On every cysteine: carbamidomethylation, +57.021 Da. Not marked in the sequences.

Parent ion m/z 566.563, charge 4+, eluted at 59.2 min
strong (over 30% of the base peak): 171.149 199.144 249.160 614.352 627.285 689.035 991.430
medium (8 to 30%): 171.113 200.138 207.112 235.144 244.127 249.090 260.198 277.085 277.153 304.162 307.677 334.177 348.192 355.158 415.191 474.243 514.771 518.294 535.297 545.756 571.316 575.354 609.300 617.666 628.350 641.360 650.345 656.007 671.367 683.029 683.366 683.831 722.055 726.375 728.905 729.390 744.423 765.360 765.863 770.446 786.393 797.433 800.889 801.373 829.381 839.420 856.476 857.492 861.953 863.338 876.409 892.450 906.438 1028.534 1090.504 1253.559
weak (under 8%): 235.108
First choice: VVVDKEHTTIIGGKGDPEQIK
Conf.: firm, 99%
Also possible: none
Mods: none
Theoretical neutral mass: 2262.2220 Da
Share of listed intensity explained: 44%
Bond coverage: 13 of 20
Source protein: Chaperonin GroEL (groEL, O67943)
Position in protein: 323-343
Organism: Aquifex aeolicus
Precursor neutral mass: 2262.223 Da
Order not shown by the fragments: T8-I10, G12-K14, P17-Q19, I20-K21
Matched peaks: {"a2+": 171.149, "b2+": 199.144, "internal-DK": 244.127, "y2+": 260.198, "y5++": 307.677, "internal-PEQ": 355.158, "y10++": 514.771, "y11++": 571.316, "y5+": 614.352, "y17+++": 617.666, "y18+++": 656.007, "y19+++": 689.035, "y20+++": 722.055, "y14++": 728.905, "y6+": 729.390, "y7+": 786.393, "y15++": 797.433, "y16++": 861.953, "y10+": 1028.534}
Apparently also in the isolation window: VAYIYVDENDNEKK/3 at m/z 567.28, with b2+ 171.113, b3+ 334.177, y4+ 518.294, y7+ 876.409, y8+ 991.430, y9+ 1090.504, y10+ 1253.559

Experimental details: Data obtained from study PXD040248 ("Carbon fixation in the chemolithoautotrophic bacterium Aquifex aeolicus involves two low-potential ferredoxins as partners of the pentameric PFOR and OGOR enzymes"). Sample source (organism): Aquifex aeolicus. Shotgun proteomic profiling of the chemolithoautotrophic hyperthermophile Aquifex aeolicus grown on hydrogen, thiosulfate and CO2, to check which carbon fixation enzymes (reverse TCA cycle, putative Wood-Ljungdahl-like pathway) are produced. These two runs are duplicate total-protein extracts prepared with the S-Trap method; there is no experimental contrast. The sample: strain: VF5; material: cells; medium: SME mineral medium with H2/CO2 and thiosulfate; time: late exponential phase; extract: soluble fraction. Proteins were subjected to digestion with trypsin. Instrument and fragmentation method: Q Exactive, HCD.